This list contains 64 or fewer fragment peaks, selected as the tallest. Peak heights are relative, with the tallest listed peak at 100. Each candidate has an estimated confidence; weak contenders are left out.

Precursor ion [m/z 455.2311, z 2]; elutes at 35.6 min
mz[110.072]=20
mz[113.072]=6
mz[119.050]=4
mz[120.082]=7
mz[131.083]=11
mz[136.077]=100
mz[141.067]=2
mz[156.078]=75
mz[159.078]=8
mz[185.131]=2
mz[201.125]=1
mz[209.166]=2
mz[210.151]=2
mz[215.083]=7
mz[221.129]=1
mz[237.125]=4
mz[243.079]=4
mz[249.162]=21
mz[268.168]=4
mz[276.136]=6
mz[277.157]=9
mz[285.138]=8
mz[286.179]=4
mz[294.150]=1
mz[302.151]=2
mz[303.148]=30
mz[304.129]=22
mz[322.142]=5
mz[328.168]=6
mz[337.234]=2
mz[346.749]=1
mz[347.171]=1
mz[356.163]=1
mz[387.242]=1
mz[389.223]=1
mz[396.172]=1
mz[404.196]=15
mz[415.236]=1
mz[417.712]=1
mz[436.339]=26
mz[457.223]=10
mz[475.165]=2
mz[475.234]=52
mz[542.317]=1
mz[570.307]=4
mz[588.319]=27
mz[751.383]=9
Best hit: GTYLATFH 0.99
Elemental formula: C43H60N10O12
Monoisotopic mass: 908.4392 Da
Mass error: +9.3 ppm
Explained intensity: 84%
Bonds covered: 6 of 7
From protein: Eukaryotic translation initiation factor 3 subunit B (EIF3B, P55884)
Protein's organism: Homo sapiens
Neutral mass: 908.448 Da
Assigned peaks:
imm(H) 110.07
imm(F) 120.08
a2 131.08
imm(Y) 136.08
b2-18 141.07
y1 156.08
b2 159.08
internal LA 185.13
internal YL-28 249.16
internal LAT-18 268.17
internal YL 277.16
y2-18 285.14
internal LAT 286.18
a3 294.15
y2 303.15
b3-18 304.13
b3 322.14
y3 404.20
y7-18^2 417.71
y4-18 457.22
y4 475.23
y5-18 570.31
y5 588.32
y6 751.38

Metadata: The sample was prepared from Homo sapiens. Acquired with HCD fragmentation.